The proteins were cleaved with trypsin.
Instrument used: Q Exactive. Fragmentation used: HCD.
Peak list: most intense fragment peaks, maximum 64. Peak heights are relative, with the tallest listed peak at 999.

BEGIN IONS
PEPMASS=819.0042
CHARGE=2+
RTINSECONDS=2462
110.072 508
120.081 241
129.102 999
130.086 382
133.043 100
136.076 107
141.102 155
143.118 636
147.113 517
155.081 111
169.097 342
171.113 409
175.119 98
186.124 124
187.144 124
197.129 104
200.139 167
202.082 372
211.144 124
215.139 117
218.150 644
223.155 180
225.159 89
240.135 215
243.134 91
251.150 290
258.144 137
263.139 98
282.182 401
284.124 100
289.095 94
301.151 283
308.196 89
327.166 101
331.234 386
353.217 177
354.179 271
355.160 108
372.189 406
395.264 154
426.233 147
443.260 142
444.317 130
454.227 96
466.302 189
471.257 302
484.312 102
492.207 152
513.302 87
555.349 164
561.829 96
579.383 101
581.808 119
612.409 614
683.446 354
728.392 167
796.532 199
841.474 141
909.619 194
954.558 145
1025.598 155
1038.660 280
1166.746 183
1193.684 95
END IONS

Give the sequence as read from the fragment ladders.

At charge 2+, a precursor m/z of 819.0042 gives a neutral mass of 1635.994 Da.

y fragments, read from the C-terminus, starting with one water and one proton (19.018):
y1 147.113: +128.095 = K
y2 218.150: +71.037 = A
y3 331.234: +113.084 = L/I
y4 444.317: +113.083 = L/I
y6 612.409: +168.092 = a gap that could be A + P
y7 683.446: +71.037 = A
y8 796.532: +113.086 = L/I
y9 909.619: +113.087 = L/I
y10 1038.660: +129.041 = E
y11 1166.746: +128.086 = K
End of the y ladder to MH+: 470.26 = a gap, left open

b ladder, read from the N-terminal end, beginning with a proton (1.007):
b2 171.113: +170.106 = a gap that could be A + V, or G + L/I
b3 258.144: +87.031 = S
b4 372.189: +114.045 = N
b5 471.257: +99.068 = V
b7 728.392: +257.135 = a gap that could be A + W, or E + K, or R + T
b8 841.474: +113.082 = L/I
b9 954.558: +113.084 = L/I
b10 1025.598: +71.040 = A
b12 1193.684: +168.086 = a gap that could be A + P

The steps fix [170.106]SNVKELLA[168.086]LLAK, where a mass stands for residues that they leave open. L is written for L/I.

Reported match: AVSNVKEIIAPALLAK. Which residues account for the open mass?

- AV: calculated 170.106, observed 170.106
- PA: calculated 168.090, observed 168.086
The peptide's calculated mass is 1635.992 Da.

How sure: 0.99
Annotation: 129.102 (y1-H2O), 130.086 (y1-NH3), 141.102 (int(AP-CO)), 143.118 (a2), 147.113 (y1), 169.097 (int(AP)), 171.113 (b2), 200.139 (y2-H2O), 202.082 (int(SN)), 215.139 (int(EI-CO)), 218.150 (y2), 240.135 (b3-H2O), 243.134 (int(EI)), 258.144 (b3), 282.182 (int(IAP)), 301.151 (int(VSN)), 331.234 (y3), 353.217 (int(IAPA)), 354.179 (b4-H2O), 355.160 (b4-NH3), 372.189 (b4), 395.264 (int(IIAP)), 443.260 (a5), 444.317 (y4), 454.227 (b5-NH3), 466.302 (int(PALLA)), 471.257 (b5), 484.312 (int(KEII)), 513.302 (b10^2), 561.829 (b11^2), 612.409 (y6), 683.446 (y7), 728.392 (b7), 796.532 (y8), 841.474 (b8), 909.619 (y9), 954.558 (b9), 1025.598 (b10), 1038.660 (y10), 1166.746 (y11), 1193.684 (b12)